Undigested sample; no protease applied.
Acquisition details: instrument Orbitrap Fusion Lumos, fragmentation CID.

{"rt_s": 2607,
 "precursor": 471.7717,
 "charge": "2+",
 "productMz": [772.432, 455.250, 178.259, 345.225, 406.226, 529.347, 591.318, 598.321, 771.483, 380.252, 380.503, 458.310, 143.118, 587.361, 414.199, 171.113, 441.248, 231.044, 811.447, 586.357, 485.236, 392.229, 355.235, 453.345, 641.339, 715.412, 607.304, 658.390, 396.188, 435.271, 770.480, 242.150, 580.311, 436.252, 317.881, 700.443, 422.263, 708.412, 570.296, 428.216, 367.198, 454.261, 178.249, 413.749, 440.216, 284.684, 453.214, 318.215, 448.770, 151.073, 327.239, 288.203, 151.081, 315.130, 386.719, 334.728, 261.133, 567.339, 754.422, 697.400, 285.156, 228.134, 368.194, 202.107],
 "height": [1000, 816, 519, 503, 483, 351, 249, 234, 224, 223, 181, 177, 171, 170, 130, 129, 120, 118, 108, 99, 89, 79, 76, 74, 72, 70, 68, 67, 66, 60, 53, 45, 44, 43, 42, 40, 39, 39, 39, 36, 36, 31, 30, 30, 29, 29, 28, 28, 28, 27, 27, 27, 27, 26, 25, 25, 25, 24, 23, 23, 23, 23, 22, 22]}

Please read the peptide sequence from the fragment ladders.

The precursor appears at m/z 471.7717 with charge 2+; its neutral mass is 941.529 Da.

y series, read from the C-terminus, beginning at water plus a proton (19.018):
y2 288.203: +269.185 = a gap, perhaps L/I + R
y3 345.225: +57.022 = G
y4 458.310: +113.085 = L/I
y5 529.347: +71.037 = A
y6 658.390: +129.043 = E
y7 715.412: +57.022 = G
y8 772.432: +57.020 = G
Going from the last y ion to the whole peptide (MH+): 170.10 = a gap, perhaps A + V, or G + L/I

b series from the N-terminal end, starting value H+ (1.007):
b2 171.113: +170.106 = a gap, perhaps A + V, or G + L/I
b3 228.134: +57.021 = G
b4 285.156: +57.022 = G
b5 414.199: +129.043 = E
b6 485.236: +71.037 = A
b7 598.321: +113.085 = L/I
b9 811.447: +213.126 = a gap, perhaps G + R, or N + V
Taking water and the last b ion from MH+ leaves 113.08 = L/I

From b 811.447, y 288.203 and the neutral mass: 156.11 = R

Combined: {170.106}GGEALGRL. These steps give only the mass of each gap. L = Leu or Ile.

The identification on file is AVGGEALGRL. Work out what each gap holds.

The gap of 170.106 is AV, calculated 170.106.
The whole peptide comes to 941.529 Da, against 941.529 measured.

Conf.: 99%
Marked peaks:
288.203 → y2
345.225 → y3
458.310 → y4
529.347 → y5
658.390 → y6
715.412 → y7
772.432 → y8
386.719 → y8(2+)
436.252 → y9(2+)
171.113 → b2
228.134 → b3
285.156 → b4
414.199 → b5
485.236 → b6
598.321 → b7
811.447 → b9
406.226 → b9(2+)
697.400 → y7-H2O
754.422 → y8-H2O
396.188 → b5-H2O
580.311 → b7-H2O
143.118 → a2
315.130 → int GGEA
Apparently also in the isolation window: AVALPLQTK (2+, m/z 470.79): b3 242.150, b4 355.235, y5 586.357, y7 770.480